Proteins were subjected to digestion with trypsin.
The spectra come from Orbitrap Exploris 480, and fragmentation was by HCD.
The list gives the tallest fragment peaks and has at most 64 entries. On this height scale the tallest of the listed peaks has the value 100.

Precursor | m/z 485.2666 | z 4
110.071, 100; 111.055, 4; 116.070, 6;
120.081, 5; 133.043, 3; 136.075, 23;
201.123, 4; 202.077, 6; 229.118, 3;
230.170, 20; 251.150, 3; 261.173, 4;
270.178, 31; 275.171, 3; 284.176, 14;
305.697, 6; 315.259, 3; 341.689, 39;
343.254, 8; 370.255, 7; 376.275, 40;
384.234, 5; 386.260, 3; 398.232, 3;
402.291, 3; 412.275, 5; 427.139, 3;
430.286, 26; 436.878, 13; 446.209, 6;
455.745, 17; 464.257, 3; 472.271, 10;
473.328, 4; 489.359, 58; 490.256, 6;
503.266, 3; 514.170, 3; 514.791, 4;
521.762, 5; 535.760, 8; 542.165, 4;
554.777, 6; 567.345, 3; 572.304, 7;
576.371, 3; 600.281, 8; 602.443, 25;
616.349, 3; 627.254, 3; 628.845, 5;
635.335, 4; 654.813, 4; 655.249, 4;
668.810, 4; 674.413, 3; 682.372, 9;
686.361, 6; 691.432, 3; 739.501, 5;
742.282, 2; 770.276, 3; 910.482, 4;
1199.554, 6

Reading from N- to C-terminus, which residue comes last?
That is lysine (K).

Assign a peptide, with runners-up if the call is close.
1. [+229.1629]-ISHDIDC[+57.0215]EHLLK[+229.1629] (prob. 99%)

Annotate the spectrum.
110.07 [immonium H], 133.04 [immonium C(cam)], 201.12 [int DI-28], 229.12 [int DI], 230.17 [whole tag], 251.15 [int HL], 275.17 [b3-18^2], 284.18 [b3^2], 315.26 [a1], 341.69 [b4^2], 343.25 [b1], 370.26 [y4^2], 376.28 [y1], 398.23 [b5^2], 402.29 [a2], 412.28 [b2-18], 427.14 [int C[+57.0215]EH], 430.29 [b2], 446.21 [b9^3], 455.75 [b6^2], 489.36 [y2], 514.79 [y6^2], 535.76 [b7^2], 542.17 [int DC[+57.0215]EH], 567.35 [b3], 572.30 [y7^2], 600.28 [b8^2], 602.44 [y3], 628.85 [y8^2], 668.81 [b9^2], 682.37 [b4], 686.36 [y9^2], 739.50 [y4], 910.48 [b6], 1199.55 [b8]

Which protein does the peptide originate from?
Universal stress protein (EU348_05550, A0A411DJZ1, Chryseobacterium indologenes), residues 77 to 88.

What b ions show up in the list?
b1, b2, b3, b4, b5, b6, b7, b8 and b9.